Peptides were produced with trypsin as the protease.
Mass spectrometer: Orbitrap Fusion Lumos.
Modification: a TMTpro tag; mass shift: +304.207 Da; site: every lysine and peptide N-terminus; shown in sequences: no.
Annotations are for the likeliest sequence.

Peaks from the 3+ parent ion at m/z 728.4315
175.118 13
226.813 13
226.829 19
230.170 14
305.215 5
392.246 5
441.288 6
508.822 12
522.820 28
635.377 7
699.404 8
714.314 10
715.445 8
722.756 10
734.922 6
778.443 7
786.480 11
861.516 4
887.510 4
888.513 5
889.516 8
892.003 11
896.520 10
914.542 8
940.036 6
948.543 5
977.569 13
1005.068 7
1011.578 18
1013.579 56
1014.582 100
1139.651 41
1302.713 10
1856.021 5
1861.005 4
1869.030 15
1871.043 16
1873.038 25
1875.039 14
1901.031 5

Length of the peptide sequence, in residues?
14 amino acid residues.

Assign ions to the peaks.
175.118 y1; 715.445 y6; 786.480 y7; 914.542 y8; 1139.651 y10; 1302.713 y11; 896.520 y13 2+; 392.246 b1; 441.288 b3 2+; 522.820 b4 2+; 635.377 b6 2+; 699.404 b7 2+; 734.922 b8 2+; 778.443 b9 2+; 892.003 b11 2+; 948.543 b12 2+; 887.510 y13-H2O 2+; 940.036 b12-NH3 2+; 722.756 p-NH3 3+; 305.215 intact tag

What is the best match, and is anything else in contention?
1) SGKYPQQASLNLLR (0.99)